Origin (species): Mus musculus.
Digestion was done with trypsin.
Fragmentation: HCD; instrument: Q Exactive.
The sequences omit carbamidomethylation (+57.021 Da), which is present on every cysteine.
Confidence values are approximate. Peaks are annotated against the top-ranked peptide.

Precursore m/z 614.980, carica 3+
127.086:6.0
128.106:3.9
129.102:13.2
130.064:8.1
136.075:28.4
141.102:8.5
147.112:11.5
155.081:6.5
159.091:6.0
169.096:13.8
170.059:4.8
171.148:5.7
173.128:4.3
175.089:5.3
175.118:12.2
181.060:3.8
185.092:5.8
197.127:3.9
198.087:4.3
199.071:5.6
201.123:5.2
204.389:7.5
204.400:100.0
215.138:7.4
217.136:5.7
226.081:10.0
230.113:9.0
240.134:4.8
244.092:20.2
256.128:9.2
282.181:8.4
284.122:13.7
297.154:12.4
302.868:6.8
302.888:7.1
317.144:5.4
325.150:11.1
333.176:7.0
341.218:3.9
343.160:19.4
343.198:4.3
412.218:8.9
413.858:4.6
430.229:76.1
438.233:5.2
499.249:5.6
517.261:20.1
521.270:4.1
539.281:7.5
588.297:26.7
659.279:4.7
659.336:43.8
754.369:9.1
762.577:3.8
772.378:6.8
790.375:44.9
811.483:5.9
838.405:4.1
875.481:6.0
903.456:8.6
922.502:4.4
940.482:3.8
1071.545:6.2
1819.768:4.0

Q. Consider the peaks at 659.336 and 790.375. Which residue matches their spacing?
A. A difference of 131.039 is observed; it matches methionine (M), residue mass 131.040.

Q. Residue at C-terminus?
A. That is lysine (K).

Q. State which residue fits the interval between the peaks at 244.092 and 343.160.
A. The interval measures 99.068 and matches valine (V), residue mass 99.068.

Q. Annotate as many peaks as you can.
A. 147.11 is y1 +K, 333.18 is y3 +GE, 430.23 is y4 +P, 517.26 is y5 +S, 588.30 is y6 +A, 659.34 is y7 +A, 790.38 is y8 +M, 903.46 is y9 +I, 1071.55 is y11 +PA, 244.09 is b2 +EN, 343.16 is b3 +V, 772.38 is b7, 940.48 is b9 +PA, 129.10 is y1-H2O, 412.22 is y4-H2O, 499.25 is y5-H2O, 226.08 is b2-H2O, 325.15 is b3-H2O, 438.23 is b4-H2O, 539.28 is b5-H2O, 754.37 is b7-H2O, 127.09 is int(PG-CO), 141.10 is int(PA-CO), 155.08 is int(PG), 169.10 is int(PA), 185.09 is int(SP), 197.13 is int(LT-H2O), 215.14 is int(LT), 230.11 is int(TQ), 256.13 is int(SPA), 282.18 is int(PAI), 284.12 is int(PGE), 317.14 is int(TQS), 343.20 is int(LTQ)

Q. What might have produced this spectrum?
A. ENVLTQSPAIMAASPGEK
Match probability: 99%
Other contenders: none in contention

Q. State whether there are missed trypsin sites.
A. Zero.